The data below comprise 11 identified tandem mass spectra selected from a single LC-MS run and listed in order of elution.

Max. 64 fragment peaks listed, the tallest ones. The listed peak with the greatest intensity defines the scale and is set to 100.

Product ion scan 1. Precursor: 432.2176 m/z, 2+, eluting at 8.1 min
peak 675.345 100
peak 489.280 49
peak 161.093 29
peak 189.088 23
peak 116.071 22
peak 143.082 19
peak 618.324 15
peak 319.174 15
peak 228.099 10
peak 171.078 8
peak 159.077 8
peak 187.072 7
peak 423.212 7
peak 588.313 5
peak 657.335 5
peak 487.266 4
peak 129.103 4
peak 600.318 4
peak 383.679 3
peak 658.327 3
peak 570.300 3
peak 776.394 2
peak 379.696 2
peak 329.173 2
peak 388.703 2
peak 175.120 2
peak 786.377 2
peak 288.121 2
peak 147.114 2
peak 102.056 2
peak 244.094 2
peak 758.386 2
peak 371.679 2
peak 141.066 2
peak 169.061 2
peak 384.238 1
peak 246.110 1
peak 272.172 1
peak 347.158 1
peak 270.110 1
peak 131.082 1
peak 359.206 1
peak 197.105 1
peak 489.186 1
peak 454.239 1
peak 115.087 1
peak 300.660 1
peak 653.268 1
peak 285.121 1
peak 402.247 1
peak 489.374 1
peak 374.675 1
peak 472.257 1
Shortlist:
* STGEGLGRS, 0.99
Labelled peaks: 675.35 -> y(7) | 489.28 -> y(5) | 161.09 -> a(2) | 189.09 -> b(2) | 618.32 -> y(6) | 319.17 -> y(3) | 228.10 -> b(3)-H2O | 171.08 -> b(2)-H2O | 159.08 -> internal TG | 187.07 -> internal GE | 423.21 -> prec-H2O++ | 657.34 -> y(7)-H2O | 600.32 -> y(6)-H2O | 776.39 -> y(8) | 379.70 -> b(8)++ | 329.17 -> y(7)-H2O++ | 388.70 -> y(8)++ | 288.12 -> internal TGE | 102.06 -> Imm-E | 244.09 -> internal GEG | 758.39 -> b(8) | 141.07 -> internal TG-H2O | 169.06 -> internal GE-H2O | 384.24 -> internal GLGR | 246.11 -> b(3) | 270.11 -> internal TGE-H2O | 131.08 -> internal TG-CO | 300.66 -> y(6)-H2O++ | 472.26 -> y(5)-NH3

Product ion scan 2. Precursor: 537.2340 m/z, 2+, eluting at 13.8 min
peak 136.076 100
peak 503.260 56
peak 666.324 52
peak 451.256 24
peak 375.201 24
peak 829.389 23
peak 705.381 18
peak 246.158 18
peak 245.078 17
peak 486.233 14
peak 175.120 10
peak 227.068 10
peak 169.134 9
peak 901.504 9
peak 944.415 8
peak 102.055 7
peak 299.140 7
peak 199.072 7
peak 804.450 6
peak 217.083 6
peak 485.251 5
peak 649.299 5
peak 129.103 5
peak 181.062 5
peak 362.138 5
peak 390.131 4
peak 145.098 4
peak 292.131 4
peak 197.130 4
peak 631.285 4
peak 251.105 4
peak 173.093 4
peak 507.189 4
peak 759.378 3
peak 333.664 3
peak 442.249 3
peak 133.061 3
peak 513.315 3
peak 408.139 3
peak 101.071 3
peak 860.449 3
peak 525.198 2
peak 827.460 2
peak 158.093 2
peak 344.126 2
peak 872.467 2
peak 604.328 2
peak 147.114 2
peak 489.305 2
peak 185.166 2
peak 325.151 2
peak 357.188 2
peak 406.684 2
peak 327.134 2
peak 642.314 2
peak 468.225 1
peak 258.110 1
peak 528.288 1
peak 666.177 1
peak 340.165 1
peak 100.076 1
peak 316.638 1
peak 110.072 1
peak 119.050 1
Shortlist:
* EDYYQEAR, 0.99
Labelled peaks: 136.08 -> Imm-Y | 503.26 -> y(4) | 666.32 -> y(5) | 375.20 -> y(3) | 829.39 -> y(6) | 246.16 -> y(2) | 245.08 -> b(2) | 486.23 -> y(4)-NH3 | 175.12 -> y(1) | 227.07 -> b(2)-H2O | 944.42 -> y(7) | 102.06 -> a(1) | 299.14 -> internal YY-CO | 217.08 -> a(2) | 485.25 -> y(4)-H2O | 649.30 -> y(5)-NH3 | 390.13 -> b(3)-H2O | 292.13 -> internal YQ | 333.66 -> y(5)++ | 408.14 -> b(3) | 101.07 -> Imm-Q | 158.09 -> y(1)-NH3 | 325.15 -> y(5)-NH3++ | 357.19 -> y(3)-H2O | 406.68 -> y(6)-NH3++ | 327.13 -> internal YY | 258.11 -> internal QE

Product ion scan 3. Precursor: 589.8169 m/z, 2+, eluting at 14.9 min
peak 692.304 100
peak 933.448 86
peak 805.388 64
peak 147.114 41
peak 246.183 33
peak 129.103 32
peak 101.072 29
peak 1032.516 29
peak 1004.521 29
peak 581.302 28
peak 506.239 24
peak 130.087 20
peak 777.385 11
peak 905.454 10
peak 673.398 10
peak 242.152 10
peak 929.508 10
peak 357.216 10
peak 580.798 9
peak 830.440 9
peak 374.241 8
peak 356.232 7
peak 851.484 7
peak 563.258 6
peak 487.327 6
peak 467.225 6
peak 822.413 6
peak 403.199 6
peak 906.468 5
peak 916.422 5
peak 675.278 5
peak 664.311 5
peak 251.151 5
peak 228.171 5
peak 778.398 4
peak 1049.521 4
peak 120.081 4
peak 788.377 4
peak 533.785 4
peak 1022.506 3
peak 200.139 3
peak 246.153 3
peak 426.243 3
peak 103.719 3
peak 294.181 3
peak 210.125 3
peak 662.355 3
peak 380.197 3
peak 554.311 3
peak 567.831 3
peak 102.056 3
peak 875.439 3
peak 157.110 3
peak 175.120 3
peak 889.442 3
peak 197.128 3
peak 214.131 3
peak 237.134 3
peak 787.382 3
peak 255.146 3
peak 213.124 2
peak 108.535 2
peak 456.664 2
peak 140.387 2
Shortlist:
* RFSDGEIQVK, 0.99
Labelled peaks: 692.30 -> b(6) | 933.45 -> b(8) | 805.39 -> b(7) | 147.11 -> y(1) | 246.18 -> y(2) | 129.10 -> y(1)-H2O | 101.07 -> Imm-Q | 1032.52 -> b(9) | 1004.52 -> a(9) | 581.30 -> prec-NH3++ | 506.24 -> b(4) | 130.09 -> y(1)-NH3 | 905.45 -> a(8) | 673.40 -> y(6) | 242.15 -> internal IQ | 357.22 -> y(3)-NH3 | 374.24 -> y(3) | 356.23 -> y(3)-H2O | 563.26 -> b(5) | 487.33 -> y(4) | 467.23 -> b(8)++ | 403.20 -> b(7)++ | 916.42 -> b(8)-NH3 | 675.28 -> b(6)-NH3 | 664.31 -> a(6) | 228.17 -> y(2)-H2O | 120.08 -> Imm-F | 102.06 -> Imm-E | 787.38 -> b(7)-H2O

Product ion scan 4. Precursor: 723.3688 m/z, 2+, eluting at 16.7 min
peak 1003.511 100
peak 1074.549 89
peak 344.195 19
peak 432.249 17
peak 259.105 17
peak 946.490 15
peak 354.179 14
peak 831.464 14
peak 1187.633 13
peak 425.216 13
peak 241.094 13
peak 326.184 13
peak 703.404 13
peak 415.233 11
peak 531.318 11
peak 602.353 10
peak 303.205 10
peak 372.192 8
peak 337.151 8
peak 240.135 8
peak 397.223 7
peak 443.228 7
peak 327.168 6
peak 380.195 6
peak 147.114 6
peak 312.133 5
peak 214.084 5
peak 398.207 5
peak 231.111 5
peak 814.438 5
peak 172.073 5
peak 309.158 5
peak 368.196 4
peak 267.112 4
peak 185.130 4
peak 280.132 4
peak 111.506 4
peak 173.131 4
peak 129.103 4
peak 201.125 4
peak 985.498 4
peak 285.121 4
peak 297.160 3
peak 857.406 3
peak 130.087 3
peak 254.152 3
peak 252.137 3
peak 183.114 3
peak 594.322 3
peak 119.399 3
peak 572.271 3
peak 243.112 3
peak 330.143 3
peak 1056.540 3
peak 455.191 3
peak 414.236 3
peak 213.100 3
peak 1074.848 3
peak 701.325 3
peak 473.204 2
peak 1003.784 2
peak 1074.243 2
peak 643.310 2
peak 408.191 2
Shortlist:
* GGGSLAGDQTAVEGVK, 0.99
Labelled peaks: 1003.51 -> y(10) | 1074.55 -> y(11) | 344.20 -> a(5) | 432.25 -> y(4) | 259.11 -> b(4) | 946.49 -> y(9) | 354.18 -> b(5)-H2O | 831.46 -> y(8) | 1187.63 -> y(12) | 425.22 -> b(6)-H2O | 241.09 -> b(4)-H2O | 703.40 -> y(7) | 415.23 -> a(6) | 531.32 -> y(5) | 602.35 -> y(6) | 303.21 -> y(3) | 372.19 -> b(5) | 443.23 -> b(6) | 147.11 -> y(1) | 231.11 -> a(4) | 814.44 -> y(8)-NH3 | 172.07 -> b(3) | 185.13 -> internal LA | 173.13 -> internal SL-CO | 129.10 -> y(1)-H2O | 201.13 -> internal SL | 985.50 -> y(10)-H2O | 130.09 -> y(1)-NH3 | 183.11 -> internal SL-H2O | 594.32 -> y(12)++ | 1056.54 -> y(11)-H2O | 414.24 -> y(4)-H2O

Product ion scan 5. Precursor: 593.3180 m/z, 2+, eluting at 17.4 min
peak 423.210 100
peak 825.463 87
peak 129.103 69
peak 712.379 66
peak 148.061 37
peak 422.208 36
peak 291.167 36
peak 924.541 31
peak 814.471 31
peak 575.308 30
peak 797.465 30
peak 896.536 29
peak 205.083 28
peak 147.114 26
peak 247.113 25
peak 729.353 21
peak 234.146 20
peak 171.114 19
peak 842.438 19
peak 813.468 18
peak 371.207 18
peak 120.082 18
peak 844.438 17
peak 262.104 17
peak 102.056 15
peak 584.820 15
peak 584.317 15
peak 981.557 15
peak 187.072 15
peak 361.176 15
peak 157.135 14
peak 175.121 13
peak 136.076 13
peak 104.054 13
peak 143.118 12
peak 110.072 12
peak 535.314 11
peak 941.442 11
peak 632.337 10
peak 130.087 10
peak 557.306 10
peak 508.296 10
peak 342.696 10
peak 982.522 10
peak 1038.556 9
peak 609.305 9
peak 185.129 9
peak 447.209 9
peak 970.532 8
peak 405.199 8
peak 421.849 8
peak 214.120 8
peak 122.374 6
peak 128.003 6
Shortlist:
* AREAGGGIIVGGE, 0.85
Labelled peaks: 825.46 -> b(9) | 712.38 -> b(8) | 148.06 -> y(1) | 924.54 -> b(10) | 797.47 -> a(9) | 896.54 -> a(10) | 205.08 -> y(2) | 262.10 -> y(3) | 102.06 -> Imm-E | 584.82 -> prec-H2O++ 13C | 584.32 -> prec-H2O++ | 981.56 -> b(11) | 187.07 -> y(2)-H2O | 361.18 -> y(4) | 214.12 -> internal VGG

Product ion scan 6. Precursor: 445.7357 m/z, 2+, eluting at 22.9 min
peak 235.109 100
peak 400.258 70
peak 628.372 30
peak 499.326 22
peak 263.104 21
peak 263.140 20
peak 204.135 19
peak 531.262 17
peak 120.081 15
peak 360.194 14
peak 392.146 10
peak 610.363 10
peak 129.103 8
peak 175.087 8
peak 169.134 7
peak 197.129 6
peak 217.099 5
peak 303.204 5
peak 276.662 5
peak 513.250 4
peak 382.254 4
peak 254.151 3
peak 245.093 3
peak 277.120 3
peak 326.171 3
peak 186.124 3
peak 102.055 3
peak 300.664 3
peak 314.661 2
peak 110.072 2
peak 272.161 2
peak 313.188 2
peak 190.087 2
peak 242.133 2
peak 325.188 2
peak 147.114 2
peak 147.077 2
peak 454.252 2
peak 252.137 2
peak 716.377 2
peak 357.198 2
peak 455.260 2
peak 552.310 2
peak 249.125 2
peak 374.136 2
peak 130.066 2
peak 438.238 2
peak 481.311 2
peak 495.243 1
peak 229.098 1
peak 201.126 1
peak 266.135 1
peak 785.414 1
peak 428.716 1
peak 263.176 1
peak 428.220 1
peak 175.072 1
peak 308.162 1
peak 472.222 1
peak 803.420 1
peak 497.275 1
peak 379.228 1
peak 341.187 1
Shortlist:
* DFEVPVGK, 0.99
Labelled peaks: 235.11 -> a(2) | 400.26 -> y(4) | 628.37 -> y(6) | 499.33 -> y(5) | 263.10 -> b(2) | 204.14 -> y(2) | 120.08 -> Imm-F | 392.15 -> b(3) | 610.36 -> y(6)-H2O | 129.10 -> y(1)-H2O | 169.13 -> internal VP-CO | 197.13 -> internal VP | 303.20 -> y(3) | 254.15 -> internal PVG | 245.09 -> b(2)-H2O | 277.12 -> internal FE | 326.17 -> internal EVP | 186.12 -> y(2)-H2O | 102.06 -> Imm-E | 147.11 -> y(1) | 249.13 -> internal FE-CO | 374.14 -> b(3)-H2O | 308.16 -> internal EVP-H2O

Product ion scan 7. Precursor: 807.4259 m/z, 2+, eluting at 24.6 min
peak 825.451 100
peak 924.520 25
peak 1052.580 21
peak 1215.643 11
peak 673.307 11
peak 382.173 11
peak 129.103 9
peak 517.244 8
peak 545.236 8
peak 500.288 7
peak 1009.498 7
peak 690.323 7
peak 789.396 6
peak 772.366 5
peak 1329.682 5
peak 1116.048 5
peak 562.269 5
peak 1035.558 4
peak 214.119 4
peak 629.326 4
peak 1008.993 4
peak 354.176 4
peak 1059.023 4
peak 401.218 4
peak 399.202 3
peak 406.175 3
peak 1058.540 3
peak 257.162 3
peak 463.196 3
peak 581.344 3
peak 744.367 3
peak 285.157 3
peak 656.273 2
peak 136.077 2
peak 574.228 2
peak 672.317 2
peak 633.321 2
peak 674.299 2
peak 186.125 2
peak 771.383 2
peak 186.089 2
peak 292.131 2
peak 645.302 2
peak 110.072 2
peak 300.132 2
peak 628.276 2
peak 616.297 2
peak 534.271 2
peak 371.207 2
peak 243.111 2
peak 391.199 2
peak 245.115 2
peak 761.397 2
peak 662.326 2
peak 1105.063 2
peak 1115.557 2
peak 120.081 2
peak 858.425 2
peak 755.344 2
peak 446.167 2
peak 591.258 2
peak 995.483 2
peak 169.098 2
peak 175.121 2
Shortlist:
* VGGANYQVPVEVRPE, 0.99
Labelled peaks: 825.45 -> y(7) | 924.52 -> y(8) | 1052.58 -> y(9) | 1215.64 -> y(10) | 673.31 -> b(7)-NH3 | 382.17 -> b(5)-NH3 | 129.10 -> a(2) | 545.24 -> b(6)-NH3 | 500.29 -> y(4) | 690.32 -> b(7) | 789.40 -> b(8) | 772.37 -> b(8)-NH3 | 1329.68 -> y(11) | 562.27 -> b(6) | 1035.56 -> y(9)-NH3 | 214.12 -> b(3) | 629.33 -> y(5) | 401.22 -> y(3) | 399.20 -> b(5) | 406.18 -> internal NYQ | 257.16 -> a(4) | 581.34 -> internal PVEVR | 285.16 -> b(4) | 136.08 -> Imm-Y | 672.32 -> b(7)-H2O | 186.13 -> a(3) | 771.38 -> b(8)-H2O | 186.09 -> internal AN | 292.13 -> internal YQ | 300.13 -> internal GGAN | 534.27 -> a(6) | 371.21 -> a(5) | 243.11 -> internal GAN | 391.20 -> internal YQV | 245.12 -> y(2) | 761.40 -> a(8) | 662.33 -> a(7)

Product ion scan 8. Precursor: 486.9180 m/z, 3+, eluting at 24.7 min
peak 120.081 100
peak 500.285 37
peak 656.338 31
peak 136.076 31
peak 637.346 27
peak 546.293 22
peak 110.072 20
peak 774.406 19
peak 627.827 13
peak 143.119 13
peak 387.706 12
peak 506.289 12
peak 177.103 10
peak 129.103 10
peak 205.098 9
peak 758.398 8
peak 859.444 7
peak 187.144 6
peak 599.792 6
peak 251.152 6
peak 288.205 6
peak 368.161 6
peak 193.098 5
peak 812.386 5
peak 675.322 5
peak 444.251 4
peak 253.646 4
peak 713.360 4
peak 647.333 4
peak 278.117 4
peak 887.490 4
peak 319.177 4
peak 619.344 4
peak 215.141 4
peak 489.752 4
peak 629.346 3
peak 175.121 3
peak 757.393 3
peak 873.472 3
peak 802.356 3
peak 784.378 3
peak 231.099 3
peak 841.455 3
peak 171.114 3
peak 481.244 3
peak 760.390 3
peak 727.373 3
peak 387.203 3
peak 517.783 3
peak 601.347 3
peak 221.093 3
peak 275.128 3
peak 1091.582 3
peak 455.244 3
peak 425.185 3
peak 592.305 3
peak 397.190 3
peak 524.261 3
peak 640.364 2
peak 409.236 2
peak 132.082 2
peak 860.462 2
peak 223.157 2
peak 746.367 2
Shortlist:
* FGYGFIHHPDRL, 0.99
Labelled peaks: 120.08 -> Imm-F | 500.29 -> y(4) | 656.34 -> y(11)++ | 136.08 -> Imm-Y | 637.35 -> y(5) | 546.29 -> y(9)++ | 110.07 -> Imm-H | 774.41 -> y(6) | 627.83 -> y(10)++ | 387.71 -> y(6)++ | 177.10 -> a(2) | 205.10 -> b(2) | 251.15 -> internal IH | 288.21 -> y(2) | 368.16 -> b(3) | 193.10 -> internal GY-CO | 444.25 -> y(7)++ | 647.33 -> y(11)-H2O++ | 278.12 -> internal GYG | 887.49 -> y(7) | 319.18 -> y(5)++ | 481.24 -> prec-NH3+++ | 517.78 -> y(8)++ | 221.09 -> internal GY | 275.13 -> internal HH | 1091.58 -> y(9) | 455.24 -> internal GFIH | 425.19 -> b(4) | 397.19 -> a(4) | 223.16 -> internal IH-CO

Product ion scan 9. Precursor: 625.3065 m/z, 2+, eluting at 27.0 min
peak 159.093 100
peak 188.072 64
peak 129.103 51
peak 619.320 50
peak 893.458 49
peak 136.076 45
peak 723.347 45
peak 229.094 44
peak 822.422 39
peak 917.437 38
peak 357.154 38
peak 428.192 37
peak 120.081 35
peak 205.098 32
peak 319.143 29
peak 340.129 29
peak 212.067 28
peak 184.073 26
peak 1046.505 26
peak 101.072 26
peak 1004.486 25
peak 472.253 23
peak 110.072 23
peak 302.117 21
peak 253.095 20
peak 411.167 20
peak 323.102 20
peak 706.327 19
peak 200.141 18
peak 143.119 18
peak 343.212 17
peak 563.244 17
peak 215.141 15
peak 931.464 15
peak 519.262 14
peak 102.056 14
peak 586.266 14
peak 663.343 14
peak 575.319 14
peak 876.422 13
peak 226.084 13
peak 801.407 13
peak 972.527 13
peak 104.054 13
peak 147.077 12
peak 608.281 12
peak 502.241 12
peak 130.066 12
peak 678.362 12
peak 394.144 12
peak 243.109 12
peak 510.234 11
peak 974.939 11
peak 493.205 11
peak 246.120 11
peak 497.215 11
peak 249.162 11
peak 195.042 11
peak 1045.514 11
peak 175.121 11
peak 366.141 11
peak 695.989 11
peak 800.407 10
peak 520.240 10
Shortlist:
* NNQAVKFENW, 0.99
Labelled peaks: 159.09 -> Imm-W | 893.46 -> y(7) | 723.35 -> y(5) | 229.09 -> b(2) | 822.42 -> y(6) | 357.15 -> b(3) | 428.19 -> b(4) | 120.08 -> Imm-F | 205.10 -> y(1) | 319.14 -> y(2) | 340.13 -> b(3)-NH3 | 212.07 -> b(2)-NH3 | 101.07 -> Imm-Q | 1004.49 -> y(8)-NH3 | 302.12 -> y(2)-NH3 | 411.17 -> b(4)-NH3 | 706.33 -> y(5)-NH3 | 931.46 -> b(8) | 519.26 -> internal KFEN | 102.06 -> Imm-E | 876.42 -> y(7)-NH3 | 243.11 -> internal NQ | 510.23 -> b(5)-NH3 | 1045.51 -> b(9)

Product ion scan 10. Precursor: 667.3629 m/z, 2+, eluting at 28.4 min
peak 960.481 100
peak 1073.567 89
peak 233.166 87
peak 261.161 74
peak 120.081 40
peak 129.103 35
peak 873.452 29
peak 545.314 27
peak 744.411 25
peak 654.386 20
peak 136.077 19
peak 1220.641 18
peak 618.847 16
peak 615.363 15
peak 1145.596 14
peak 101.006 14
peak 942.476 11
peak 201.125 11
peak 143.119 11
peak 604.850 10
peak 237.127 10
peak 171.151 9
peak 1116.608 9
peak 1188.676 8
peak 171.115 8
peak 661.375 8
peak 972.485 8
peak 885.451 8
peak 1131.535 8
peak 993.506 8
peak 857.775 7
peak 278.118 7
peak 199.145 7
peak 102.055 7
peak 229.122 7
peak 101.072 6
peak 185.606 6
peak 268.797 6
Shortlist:
* IFLSEENRVGIG, 0.99
Labelled peaks: 960.48 -> y(9) | 1073.57 -> y(10) | 233.17 -> a(2) | 261.16 -> b(2) | 120.08 -> Imm-F | 873.45 -> y(8) | 744.41 -> y(7) | 1220.64 -> y(11) | 615.36 -> y(6) | 1145.60 -> b(10) | 942.48 -> y(9)-H2O | 201.13 -> internal LS | 171.12 -> y(2)-H2O | 972.49 -> b(8)-NH3 | 102.06 -> Imm-E

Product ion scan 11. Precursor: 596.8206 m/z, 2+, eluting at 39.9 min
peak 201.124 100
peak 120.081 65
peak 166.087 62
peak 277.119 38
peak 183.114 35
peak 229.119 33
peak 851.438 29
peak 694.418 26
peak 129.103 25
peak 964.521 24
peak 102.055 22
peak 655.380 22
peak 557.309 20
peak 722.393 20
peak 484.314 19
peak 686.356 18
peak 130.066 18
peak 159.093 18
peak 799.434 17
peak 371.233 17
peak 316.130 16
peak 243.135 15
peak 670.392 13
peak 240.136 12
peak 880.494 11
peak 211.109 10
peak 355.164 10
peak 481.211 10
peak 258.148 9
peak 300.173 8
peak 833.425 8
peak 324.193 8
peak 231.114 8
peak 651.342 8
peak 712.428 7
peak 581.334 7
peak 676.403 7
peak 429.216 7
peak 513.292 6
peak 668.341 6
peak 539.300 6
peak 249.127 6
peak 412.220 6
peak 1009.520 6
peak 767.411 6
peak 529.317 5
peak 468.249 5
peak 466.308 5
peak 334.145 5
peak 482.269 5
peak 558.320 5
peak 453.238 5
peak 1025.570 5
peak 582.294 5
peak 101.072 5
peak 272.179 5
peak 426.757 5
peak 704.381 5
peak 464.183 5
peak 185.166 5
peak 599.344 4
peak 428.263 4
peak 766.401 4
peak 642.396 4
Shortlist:
* EVIEKIWEF, 0.99
Labelled peaks: 201.12 -> a(2) | 120.08 -> Imm-F | 166.09 -> y(1) | 277.12 -> y(2)-H2O | 229.12 -> b(2) | 851.44 -> y(6) | 694.42 -> b(6)-H2O | 964.52 -> y(7) | 102.06 -> a(1) | 557.31 -> internal EKIW | 722.39 -> y(5) | 484.31 -> internal IEKI | 159.09 -> Imm-W | 371.23 -> internal IEK | 316.13 -> internal WE | 243.14 -> internal IE | 240.14 -> internal EK-H2O | 880.49 -> b(7)-H2O | 211.11 -> b(2)-H2O | 481.21 -> y(3) | 258.15 -> internal EK | 300.17 -> b(5)++ | 833.43 -> y(6)-H2O | 324.19 -> b(3)-H2O | 712.43 -> b(6) | 581.33 -> b(5)-H2O | 429.22 -> internal IWE | 453.24 -> b(4)-H2O | 704.38 -> y(5)-H2O | 599.34 -> b(5)

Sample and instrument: Species of origin: Desulfofundulus sp. TPOSR. Proteolysis was carried out with trypsin. Note that the data were acquired on Orbitrap Exploris 480 with HCD fragmentation.